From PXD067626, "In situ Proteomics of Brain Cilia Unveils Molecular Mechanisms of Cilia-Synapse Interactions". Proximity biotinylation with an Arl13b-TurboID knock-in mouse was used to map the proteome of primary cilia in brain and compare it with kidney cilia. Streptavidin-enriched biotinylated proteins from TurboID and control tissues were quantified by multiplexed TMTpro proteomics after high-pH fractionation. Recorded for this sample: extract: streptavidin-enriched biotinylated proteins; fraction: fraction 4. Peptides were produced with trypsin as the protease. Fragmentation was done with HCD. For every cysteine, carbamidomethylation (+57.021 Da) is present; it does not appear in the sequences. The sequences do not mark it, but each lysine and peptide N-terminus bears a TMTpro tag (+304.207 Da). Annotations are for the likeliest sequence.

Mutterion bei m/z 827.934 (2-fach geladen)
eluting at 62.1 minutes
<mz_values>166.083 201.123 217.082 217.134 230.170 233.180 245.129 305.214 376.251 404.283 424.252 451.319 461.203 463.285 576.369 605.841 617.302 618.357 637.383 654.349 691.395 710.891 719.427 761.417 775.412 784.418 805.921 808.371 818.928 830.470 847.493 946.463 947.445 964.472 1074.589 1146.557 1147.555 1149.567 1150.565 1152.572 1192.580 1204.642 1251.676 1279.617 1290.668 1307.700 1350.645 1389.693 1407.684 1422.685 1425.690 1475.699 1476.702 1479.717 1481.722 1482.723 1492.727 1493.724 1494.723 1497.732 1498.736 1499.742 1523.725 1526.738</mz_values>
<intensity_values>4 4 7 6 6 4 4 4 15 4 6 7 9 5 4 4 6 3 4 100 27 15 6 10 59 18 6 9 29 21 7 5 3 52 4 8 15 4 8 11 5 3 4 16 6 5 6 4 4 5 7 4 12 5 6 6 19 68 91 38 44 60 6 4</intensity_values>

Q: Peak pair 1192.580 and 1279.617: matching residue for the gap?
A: Taking the difference yields 87.037, in agreement with serine (S), residue mass 87.032.

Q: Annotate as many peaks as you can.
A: y7 808.371; y8 +R 964.472; y10 +LD 1192.580; y11 +S 1279.617; b1 +A 376.251; b2 +S 463.285; b3 +L 576.369; b4 +D 691.395; b5 +R 847.493; b9 1307.700; b9^2 654.349; b10^2 +L 710.891; b11^2 +E 775.412; y2-H2O 217.082; y8-H2O 946.463; y8-NH3 947.445; b5-NH3 830.470; b7-NH3 1074.589; b9-NH3 1290.668; p-H2O^2 818.928; SL internal 201.123; PF-CO internal 217.134; PF internal 245.129; PFTD internal 461.203; cleaved tag 305.214

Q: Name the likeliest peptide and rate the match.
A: {"ASLDRPFTDLES": 0.99}